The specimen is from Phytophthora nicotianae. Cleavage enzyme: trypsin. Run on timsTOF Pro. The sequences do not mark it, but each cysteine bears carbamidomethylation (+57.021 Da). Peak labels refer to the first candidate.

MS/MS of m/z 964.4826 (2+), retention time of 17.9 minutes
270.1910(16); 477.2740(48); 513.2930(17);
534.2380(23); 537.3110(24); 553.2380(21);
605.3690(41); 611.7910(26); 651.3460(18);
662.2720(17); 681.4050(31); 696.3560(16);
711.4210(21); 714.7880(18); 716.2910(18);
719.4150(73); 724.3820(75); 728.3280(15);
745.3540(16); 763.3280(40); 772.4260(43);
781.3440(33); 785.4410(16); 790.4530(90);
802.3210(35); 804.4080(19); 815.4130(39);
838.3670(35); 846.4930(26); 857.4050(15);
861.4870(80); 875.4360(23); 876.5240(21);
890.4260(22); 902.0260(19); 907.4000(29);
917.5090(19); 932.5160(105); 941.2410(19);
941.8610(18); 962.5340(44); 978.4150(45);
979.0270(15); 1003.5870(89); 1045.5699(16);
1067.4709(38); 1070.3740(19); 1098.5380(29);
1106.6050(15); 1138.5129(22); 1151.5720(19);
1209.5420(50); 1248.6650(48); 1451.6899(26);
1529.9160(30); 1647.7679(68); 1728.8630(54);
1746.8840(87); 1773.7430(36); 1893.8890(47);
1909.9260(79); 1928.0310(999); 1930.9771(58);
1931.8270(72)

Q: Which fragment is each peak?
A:
- y4, 477.27
- y5, 605.37
- b6-H2O, 662.27
- y6, 719.42
- b7-H2O, 763.33
- b7, 781.34
- y7, 790.45
- b17-H2O++, 815.41
- b8, 838.37
- y8, 861.49
- b9-H2O, 907.40
- y9, 932.52
- b10-H2O, 978.42
- b11, 1067.47
- b12, 1138.51
- b13, 1209.54
- y13, 1248.67
- b15, 1451.69
- b18-H2O, 1728.86
- b18, 1746.88

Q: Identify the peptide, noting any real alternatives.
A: SYAETQTGSAAAANKPVVY
Conf.: 99%

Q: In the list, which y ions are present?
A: y4, y5, y6, y7, y8, y9 and y13.

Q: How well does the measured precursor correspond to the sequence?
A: The calculated m/z comes out at 964.4734, for an error of +9.5 ppm.

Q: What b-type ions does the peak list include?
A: b7, b8, b11, b12, b13, b15 and b18.